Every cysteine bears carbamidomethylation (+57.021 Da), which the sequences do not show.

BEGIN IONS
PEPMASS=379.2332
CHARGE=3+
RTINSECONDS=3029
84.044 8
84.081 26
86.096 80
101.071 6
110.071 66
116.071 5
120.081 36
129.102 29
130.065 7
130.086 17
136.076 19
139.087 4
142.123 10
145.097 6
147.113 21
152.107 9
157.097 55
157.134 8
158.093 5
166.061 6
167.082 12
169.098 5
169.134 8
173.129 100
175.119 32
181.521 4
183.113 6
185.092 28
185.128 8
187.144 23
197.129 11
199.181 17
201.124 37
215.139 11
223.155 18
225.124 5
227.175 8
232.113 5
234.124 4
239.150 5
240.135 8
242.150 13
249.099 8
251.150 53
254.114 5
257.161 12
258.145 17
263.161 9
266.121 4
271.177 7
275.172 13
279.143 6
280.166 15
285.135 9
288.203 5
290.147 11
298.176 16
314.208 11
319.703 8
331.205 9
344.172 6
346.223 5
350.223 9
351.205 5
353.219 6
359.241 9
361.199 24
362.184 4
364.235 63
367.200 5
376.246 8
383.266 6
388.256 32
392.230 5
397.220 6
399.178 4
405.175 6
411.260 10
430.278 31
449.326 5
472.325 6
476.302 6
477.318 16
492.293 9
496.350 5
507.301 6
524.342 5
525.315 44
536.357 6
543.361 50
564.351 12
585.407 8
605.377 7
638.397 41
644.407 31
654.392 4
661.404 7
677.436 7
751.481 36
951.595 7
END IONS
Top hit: SPSLLLHLQK
P(correct): 0.99
PTMs: none
Elemental formula: C52H90N14O14
Calculated monoisotopic mass: 1134.6761 Da
Error: +1.5 ppm
Share of listed intensity explained: 48%
Protein: Spindle assembly abnormal protein 6 N-terminal domain-containing protein (TGME49_301420, A0A125YIU0)
Taxon: Toxoplasma gondii
Measured neutral mass: 1134.678 Da
Explained peaks: 84.044: imm. Q-17; 84.081: imm. K-17; 86.096: imm. L/I; 101.071: imm. Q; 110.071: imm. H; 129.102: y1-18; 130.086: y1-17; 147.113: y1; 157.097: a2; 167.082: b2-18; 185.092: b2; 254.114: b3-18; 257.161: y2-18; 258.145: y2-17; 263.161: y4^2; 275.172: y2; 280.166: internal PSL-18; 298.176: internal PSL; 314.208: internal SLL; 319.703: y5^2; 350.223: y9^3; 364.235: internal LLH; 367.200: b4-18; 376.246: y6^2; 388.256: y3; 411.260: internal PSLL; 476.302: y8^2; 477.318: internal LLLH; 492.293: internal LHLQ; 507.301: y4-18; 524.342: internal PSLLL; 525.315: y4; 638.397: y5; 661.404: internal PSLLLH; 751.481: y6; 951.595: y8

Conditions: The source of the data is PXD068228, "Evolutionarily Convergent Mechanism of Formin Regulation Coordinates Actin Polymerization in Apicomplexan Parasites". The sample was taken from Toxoplasma gondii ME49. Sample details: strain: ME49; extract: in-gel tryptic digest. Enzyme used for proteolysis: trypsin. Instrument = Orbitrap Eclipse.